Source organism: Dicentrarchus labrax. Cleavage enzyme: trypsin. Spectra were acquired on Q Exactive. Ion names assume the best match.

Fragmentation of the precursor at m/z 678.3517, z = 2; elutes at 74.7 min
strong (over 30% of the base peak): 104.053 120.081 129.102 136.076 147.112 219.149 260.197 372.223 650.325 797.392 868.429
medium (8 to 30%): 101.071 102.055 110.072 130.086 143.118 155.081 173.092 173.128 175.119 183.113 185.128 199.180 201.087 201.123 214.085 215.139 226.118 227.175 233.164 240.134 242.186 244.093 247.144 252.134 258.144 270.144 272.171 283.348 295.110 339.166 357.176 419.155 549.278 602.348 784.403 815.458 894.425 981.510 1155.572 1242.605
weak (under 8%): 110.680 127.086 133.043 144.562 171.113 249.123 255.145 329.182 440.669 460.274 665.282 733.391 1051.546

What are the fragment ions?
175.12 y1, 272.17 y2, 549.28 y4, 650.33 y5, 797.39 y6, 868.43 y7, 981.51 y8, 1155.57 y10, 1242.61 y11, 201.12 b2, 255.15 y2-NH3, 183.11 b2-H2O, 270.14 b3-H2O, 357.18 b4-H2O, 173.13 a2, 120.08 imm. F, 136.08 imm. Y

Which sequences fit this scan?
#1 LSSSIAFTYNPR | 99%

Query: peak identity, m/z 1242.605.
m/z 1242.605 represents y11, namely the last 11 residues (SSSIAFTYNPR), charge 1+.